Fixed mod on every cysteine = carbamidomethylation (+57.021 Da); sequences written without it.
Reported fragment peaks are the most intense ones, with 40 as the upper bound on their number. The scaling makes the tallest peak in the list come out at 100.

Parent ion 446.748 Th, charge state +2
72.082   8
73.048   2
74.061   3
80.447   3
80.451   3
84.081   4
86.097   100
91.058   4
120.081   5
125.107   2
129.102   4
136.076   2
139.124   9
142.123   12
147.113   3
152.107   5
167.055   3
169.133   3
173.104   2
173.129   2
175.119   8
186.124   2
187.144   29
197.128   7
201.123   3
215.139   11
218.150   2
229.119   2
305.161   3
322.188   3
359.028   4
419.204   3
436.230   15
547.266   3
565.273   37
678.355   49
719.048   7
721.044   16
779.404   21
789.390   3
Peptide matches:
- LTIENFR [0.99]
Modified residues: none
Formula: C40H65N11O12
Monoisotopic mass: 891.4814 Da
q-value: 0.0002
Annotation:
175.119 y_1
322.188 y_2
436.230 y_3
565.273 y_4
678.355 y_5
779.404 y_6
215.139 b_2
305.161 y_2-NH3
419.204 y_3-NH3
547.266 y_4-H2O
197.128 b_2-H2O
187.144 a_2
74.061 immonium T
86.097 immonium L/I
120.081 immonium F

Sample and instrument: The sample comes from Schistosoma mansoni. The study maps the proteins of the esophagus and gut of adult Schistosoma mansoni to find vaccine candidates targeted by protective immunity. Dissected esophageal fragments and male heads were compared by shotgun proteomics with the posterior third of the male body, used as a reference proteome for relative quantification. The sample: material: esophageal fragment; time: adult, 45 days after mouse infection. Enzyme used for proteolysis: trypsin.